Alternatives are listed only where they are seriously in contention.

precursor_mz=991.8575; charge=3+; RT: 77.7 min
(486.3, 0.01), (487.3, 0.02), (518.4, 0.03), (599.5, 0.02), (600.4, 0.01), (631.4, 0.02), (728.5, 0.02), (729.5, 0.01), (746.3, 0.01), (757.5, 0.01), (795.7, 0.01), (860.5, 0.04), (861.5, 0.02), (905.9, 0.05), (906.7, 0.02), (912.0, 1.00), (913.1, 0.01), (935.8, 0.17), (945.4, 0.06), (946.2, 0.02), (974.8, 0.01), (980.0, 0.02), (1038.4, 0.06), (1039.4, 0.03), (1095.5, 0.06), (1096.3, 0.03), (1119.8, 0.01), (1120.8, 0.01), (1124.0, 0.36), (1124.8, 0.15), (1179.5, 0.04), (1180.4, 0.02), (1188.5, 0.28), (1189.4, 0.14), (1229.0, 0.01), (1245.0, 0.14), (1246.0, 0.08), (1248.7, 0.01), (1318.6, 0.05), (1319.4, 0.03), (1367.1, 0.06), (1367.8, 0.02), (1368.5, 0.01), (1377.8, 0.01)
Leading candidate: LGAPFLEGNVSGIEVIEEGSDTKLPVFR (99%)
Modifications: none
Molecular formula: C134H213N33O43
Calculated monoisotopic mass: 2972.5495 Da
Share of listed intensity explained: 36%
Bonds covered: 9 of 27
Protein: Thioredoxin reductase (NADPH) (SAMN02745229_03526, A0A1M6DHD1)
Measured neutral mass: 2972.551 Da
Order taken from the database: L1-A3, P4-F5, V10-S11, G12-K23, P25-R28
Interpreted peaks: 518.4 y4; 631.4 y5 +L; 945.4 y17++; 1038.4 y19++ +VS; 1095.5 y20++ +N; 1124.0 y21++ +G; 1188.5 y22++ +E; 1245.0 y23++ +L; 1367.1 y25++ +PF; 599.5 b6; 728.5 b7 +E; 1367.8 b14-NH3; 729.5 b7 isotope

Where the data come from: enzyme=trypsin. Fragment ions were generated by CID. Fragments were measured at unit resolution, so match them within 0.5 m/z.